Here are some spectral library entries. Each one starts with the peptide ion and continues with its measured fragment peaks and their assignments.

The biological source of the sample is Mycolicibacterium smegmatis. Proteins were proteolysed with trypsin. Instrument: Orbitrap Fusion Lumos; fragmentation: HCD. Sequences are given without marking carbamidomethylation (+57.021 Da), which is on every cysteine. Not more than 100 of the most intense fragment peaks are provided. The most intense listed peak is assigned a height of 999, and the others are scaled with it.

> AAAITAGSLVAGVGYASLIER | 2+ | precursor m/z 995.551
168.904 115
169.096 130
175.118 226 y1+
178.209 261
183.776 125
184.305 119
214.117 325 b3+
277.113 122
304.159 154 y2+
368.191 276
438.641 120
460.223 130
499.289 129 b6+
520.948 170
561.095 136
635.610 131
643.336 143 b8+
715.690 148
837.497 123
851.458 304 y7+
908.479 680 y8+
938.475 167
1007.540 237 y9+
1037.545 143
1064.568 999 y10+
1135.607 982 y11+
1234.670 526 y12+
1318.776 133
1347.753 155 y13+
1379.714 147
1491.828 253 y15+
1663.897 175 y17+
1677.186 144
1706.880 164
Conf.: 99%